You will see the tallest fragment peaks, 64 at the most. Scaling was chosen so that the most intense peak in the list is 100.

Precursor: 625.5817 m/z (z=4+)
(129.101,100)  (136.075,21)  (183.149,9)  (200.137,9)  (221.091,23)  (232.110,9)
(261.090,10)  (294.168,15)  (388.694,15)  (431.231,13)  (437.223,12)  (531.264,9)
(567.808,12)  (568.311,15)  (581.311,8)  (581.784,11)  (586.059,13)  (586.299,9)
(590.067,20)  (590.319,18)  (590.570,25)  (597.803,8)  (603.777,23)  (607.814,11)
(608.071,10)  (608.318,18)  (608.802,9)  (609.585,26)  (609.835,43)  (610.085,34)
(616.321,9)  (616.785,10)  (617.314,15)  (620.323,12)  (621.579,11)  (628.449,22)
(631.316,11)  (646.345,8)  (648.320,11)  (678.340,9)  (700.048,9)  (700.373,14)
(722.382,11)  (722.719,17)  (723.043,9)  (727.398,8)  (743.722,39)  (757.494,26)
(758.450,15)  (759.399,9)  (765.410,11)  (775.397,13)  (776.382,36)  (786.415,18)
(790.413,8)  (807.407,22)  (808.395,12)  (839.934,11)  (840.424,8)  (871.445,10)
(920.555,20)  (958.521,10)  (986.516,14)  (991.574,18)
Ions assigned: 628.449 = y5+, 757.494 = y6+, 920.555 = y7+, 991.574 = y8+, 727.398 = y12++, 807.407 = y13++, 871.445 = y14++, 581.311 = y14+++, 700.048 = y17+++, 743.722 = y18+++, 786.415 = y19+++, 590.067 = y19++++, 531.264 = b5+, 609.585 = precursor-CH4SO++++, 136.075 = immonium Y, 590.319 = y19++++ isotope, 590.570 = y19++++ 2nd isotope, 609.835 = precursor-CH4SO++++ isotope, 610.085 = precursor-CH4SO++++ 2nd isotope
Rank 1: AAKMEVKKC(+57.02)VDTM(+15.99)AYEKRVLI
Conf.: 99%
Next best: nothing close
Theoretical neutral mass: 2498.3059 Da | Mass error: -3.3 ppm | Share of listed intensity explained: 38% | Bond coverage: 11 of 20 | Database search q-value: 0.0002 | From protein: Secretoglobin family 1D member 1 (SCGB1D1, O95968) | Location: 57-77 | Observed mass: 2498.298 Da | Order taken from the database: V6-K7, V10-M13, K17-I21

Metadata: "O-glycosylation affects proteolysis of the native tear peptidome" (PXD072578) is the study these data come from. Sample organism: Homo sapiens. Endogenous (native) tear fluid peptides were profiled to characterise circulating O-glycopeptides and how O-glycan proximity affects proteolytic cleavage. Tear fluid from two individual donors and one pooled sample was analysed label-free without enzymatic digestion. The sample: material: tear fluid; extract: endogenous peptides (10 kDa filtrate). The experiment did not involve protease digestion of the sample. Tandem mass spectra were obtained on Orbitrap Eclipse by means of HCD fragmentation.